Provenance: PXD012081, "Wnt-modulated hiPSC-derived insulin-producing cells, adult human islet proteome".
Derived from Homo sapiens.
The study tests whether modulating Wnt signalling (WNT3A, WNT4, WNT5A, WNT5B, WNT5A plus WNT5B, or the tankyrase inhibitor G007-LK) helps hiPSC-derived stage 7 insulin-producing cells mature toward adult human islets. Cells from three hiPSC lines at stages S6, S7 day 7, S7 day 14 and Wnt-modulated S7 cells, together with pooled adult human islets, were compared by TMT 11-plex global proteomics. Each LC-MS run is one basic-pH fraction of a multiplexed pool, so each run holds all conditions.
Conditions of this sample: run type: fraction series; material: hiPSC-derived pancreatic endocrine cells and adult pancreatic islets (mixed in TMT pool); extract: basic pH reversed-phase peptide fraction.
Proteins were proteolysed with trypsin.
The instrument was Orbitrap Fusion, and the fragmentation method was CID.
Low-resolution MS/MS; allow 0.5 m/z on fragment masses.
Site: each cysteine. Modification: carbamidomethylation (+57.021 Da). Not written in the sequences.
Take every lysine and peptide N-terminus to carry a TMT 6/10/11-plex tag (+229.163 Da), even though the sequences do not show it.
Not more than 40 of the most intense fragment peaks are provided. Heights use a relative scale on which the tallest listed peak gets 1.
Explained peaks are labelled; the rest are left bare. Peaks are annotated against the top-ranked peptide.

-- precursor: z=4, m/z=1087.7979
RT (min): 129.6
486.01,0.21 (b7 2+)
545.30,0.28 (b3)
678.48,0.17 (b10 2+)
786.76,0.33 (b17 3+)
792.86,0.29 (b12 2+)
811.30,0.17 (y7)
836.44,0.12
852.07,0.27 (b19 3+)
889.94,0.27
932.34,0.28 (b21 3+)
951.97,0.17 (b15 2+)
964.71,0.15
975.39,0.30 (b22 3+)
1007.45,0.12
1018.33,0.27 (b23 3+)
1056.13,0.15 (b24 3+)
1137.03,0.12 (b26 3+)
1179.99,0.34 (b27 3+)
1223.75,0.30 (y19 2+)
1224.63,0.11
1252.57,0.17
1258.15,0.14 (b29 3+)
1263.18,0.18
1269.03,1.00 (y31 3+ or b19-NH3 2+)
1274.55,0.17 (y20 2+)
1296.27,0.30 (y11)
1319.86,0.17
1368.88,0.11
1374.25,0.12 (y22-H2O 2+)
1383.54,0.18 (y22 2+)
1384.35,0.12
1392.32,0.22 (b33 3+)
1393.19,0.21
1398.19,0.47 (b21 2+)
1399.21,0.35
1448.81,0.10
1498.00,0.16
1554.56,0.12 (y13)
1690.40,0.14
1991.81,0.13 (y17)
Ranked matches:
1. GEEPRGDEQQVESMTPKPVLQEENNQESFIAFAR (99%)
Chemical formula: C181[13C]8H297N49[15N]2O64S; Precursor mass error: +3.3 ppm; Intensity explained: 72%; Cleavages seen: 16 of 33; From protein: Elongation factor-like GTPase 1 (EFL1, Q7Z2Z2); Protein positions: 477-510; Organism: Homo sapiens; Precursor neutral mass: 4347.162 Da; Order not fixed by the main ion series: G1-E3, P4-D7, E8-Q10, V11-E12, S13-M14, P16-K17, P18-V19, L20-Q21, N25-Q26, S28-F29, I30-A33